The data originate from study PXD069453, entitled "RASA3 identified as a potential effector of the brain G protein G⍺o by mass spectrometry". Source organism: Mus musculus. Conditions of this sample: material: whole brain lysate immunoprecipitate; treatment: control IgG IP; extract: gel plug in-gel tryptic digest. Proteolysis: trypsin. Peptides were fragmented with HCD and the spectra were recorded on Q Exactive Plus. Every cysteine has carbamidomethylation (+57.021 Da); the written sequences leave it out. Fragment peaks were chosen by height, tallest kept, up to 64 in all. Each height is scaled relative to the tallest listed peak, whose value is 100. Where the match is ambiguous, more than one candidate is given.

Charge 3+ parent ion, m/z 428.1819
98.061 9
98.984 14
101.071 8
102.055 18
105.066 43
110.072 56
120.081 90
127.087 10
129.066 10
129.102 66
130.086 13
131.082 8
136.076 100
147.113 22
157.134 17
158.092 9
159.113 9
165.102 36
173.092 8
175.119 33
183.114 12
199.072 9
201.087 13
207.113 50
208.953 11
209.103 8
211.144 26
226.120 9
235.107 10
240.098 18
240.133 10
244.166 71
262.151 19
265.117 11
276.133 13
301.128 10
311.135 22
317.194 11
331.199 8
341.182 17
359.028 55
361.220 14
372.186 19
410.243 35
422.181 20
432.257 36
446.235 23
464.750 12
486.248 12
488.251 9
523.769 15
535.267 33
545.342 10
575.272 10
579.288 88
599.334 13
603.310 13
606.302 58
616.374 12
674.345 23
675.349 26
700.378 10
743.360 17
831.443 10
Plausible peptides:
1. SCEYHALCSR (very high)
Modified residues: only the fixed ones
Elemental formula: C51H79N17O18S2
Mass error: +0.6 ppm
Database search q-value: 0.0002
Protein's organism: Mus musculus
Observed mass: 1281.524 Da
Stretches of unproven order: S1-Y4
Peak labels:
* 175.119 = y1 +R
* 262.151 = y2 +S
* 422.181 = y3 +C
* 535.267 = y4 +L
* 606.302 = y5 +A
* 743.360 = y6 +H
* 372.186 = y6(2+)
* 158.092 = y1-NH3
* 102.055 = imm E
* 110.072 = imm H
* 136.076 = imm Y